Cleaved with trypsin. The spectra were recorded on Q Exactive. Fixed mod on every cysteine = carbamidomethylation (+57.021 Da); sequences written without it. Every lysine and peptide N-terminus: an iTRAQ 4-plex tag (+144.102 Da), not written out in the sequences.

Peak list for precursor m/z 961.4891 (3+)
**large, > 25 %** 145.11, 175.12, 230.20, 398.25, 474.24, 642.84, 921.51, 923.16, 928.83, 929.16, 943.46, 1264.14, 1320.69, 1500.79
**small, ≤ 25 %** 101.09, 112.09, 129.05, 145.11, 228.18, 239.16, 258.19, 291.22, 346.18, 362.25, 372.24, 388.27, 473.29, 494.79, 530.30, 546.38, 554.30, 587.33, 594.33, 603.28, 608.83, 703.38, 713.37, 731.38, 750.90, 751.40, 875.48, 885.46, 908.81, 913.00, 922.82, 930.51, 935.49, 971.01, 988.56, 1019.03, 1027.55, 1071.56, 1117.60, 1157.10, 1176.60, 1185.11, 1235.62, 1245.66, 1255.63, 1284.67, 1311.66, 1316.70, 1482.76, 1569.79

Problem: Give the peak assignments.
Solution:
112.09 R-NH3 immonium
145.11 tag ion
175.12 y1
230.20 a1
258.19 b1
346.18 y3
388.27 a3
398.25 b3-H2O
473.29 b4
474.24 y4
494.79 y7(2+)
530.30 b5
587.33 b6
603.28 y5
642.84 b12-H3PO4(2+)
703.38 a8
713.37 b8-H2O
731.38 b8
750.90 y12(2+)
751.40 y12(2+) 13C
875.48 y6
921.51 y14-H3PO4(2+)
928.83 p-H3PO4(3+)
929.16 p-H3PO4(3+) 13C
943.46 b10
988.56 y7
1027.55 y16-H3PO4(2+)
1117.60 y8
1185.11 y21-H3PO4(2+)
1235.62 y22-H3PO4(2+)
1245.66 y9
1264.14 y23-H3PO4(2+)
1284.67 b12-H3PO4
1316.70 y10
1482.76 y12-H2O
1500.79 y12
1569.79 y13-H3PO4

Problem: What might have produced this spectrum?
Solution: {"LGTGGGGSPDKS[Phospho]PSAQELKEQGNR": "99%"}

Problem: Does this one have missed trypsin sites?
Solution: The enzyme failed to cut after K11 and K19, giving a count of 2.

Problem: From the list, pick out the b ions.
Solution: b1, b4, b5, b6, b8 and b10.

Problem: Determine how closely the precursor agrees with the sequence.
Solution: The theoretical value, m/z 961.4838, yields a relative error of +5.5 ppm.